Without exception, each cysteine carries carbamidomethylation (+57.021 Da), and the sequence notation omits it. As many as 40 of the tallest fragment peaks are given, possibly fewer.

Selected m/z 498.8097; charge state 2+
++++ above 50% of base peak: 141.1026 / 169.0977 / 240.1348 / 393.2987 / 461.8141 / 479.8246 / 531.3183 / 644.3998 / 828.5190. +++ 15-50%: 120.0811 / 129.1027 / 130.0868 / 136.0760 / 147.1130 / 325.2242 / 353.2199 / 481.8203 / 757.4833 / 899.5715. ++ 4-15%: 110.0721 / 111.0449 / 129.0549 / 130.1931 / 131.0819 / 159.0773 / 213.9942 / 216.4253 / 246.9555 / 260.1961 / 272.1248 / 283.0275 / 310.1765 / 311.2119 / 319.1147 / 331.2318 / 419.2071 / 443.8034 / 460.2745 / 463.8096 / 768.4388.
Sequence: PAALIAEALK
Confidence: secure, 99%
Alternatives: none found
Chemical formula: C46H81N11O13
Calculated monoisotopic mass: 995.6015 Da
Mass error: +3.3 ppm
Matched intensity: 59%
Cleavages seen: 8 of 9
Organism: Homo sapiens
Neutral mass: 995.605 Da
Residues whose order the peaks leave open: P1-A2
Peak assignments:
129.1027  y1-H2O+
130.0868  y1-NH3+
141.1026  a2+
147.1130  y1+
169.0977  b2+
240.1348  b3+
260.1961  y2+
272.1248  internal-AEA
325.2242  a4+
331.2318  y3+
353.2199  b4+
460.2745  y4+
531.3183  y5+
644.3998  y6+
757.4833  y7+
828.5190  y8+

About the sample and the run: The sample comes from Homo sapiens. MS/MS fragmentation: HCD.